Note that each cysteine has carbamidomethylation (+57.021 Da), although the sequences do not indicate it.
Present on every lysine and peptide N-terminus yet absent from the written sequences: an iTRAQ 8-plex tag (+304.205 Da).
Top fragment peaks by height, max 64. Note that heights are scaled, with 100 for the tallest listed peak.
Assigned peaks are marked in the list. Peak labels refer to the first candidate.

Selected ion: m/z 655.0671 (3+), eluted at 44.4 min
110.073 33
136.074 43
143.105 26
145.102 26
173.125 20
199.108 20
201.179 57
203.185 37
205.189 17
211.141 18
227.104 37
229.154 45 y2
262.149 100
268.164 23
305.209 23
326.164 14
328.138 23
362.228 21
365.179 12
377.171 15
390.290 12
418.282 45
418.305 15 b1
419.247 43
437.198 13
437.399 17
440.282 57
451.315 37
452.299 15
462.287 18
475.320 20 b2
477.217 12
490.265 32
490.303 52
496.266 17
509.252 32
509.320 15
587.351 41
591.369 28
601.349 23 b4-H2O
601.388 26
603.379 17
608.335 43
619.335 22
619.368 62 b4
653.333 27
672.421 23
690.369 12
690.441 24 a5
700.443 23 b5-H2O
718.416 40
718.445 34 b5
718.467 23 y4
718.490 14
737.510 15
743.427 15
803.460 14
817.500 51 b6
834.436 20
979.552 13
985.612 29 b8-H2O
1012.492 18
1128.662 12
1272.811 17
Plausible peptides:
1) LGGSVVVSLEGKPL 0.99
Mods: only the fixed ones
Precursor mass error: -9.2 ppm
Intensity explained: 20%
Protein: Cofilin 2, muscle (Predicted), isoform CRA_b (Cfl2, A6HBL2)
Taxon: Rattus norvegicus
Precursor neutral mass: 1962.179 Da
Stretches of unproven order: G3-S4, V7-E10, G11-K12, P13-L14

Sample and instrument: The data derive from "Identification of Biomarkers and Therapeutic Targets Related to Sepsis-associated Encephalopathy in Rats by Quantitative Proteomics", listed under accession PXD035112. The sample was sourced from Rattus norvegicus. Sample details: strain: Sprague-Dawley; material: whole brain tissue; time: 24 h after surgery; mixed groups: cecal ligation and puncture sepsis and sham surgery. For digestion, trypsin was used. The mass spectrometer used for acquisition was TripleTOF 5600.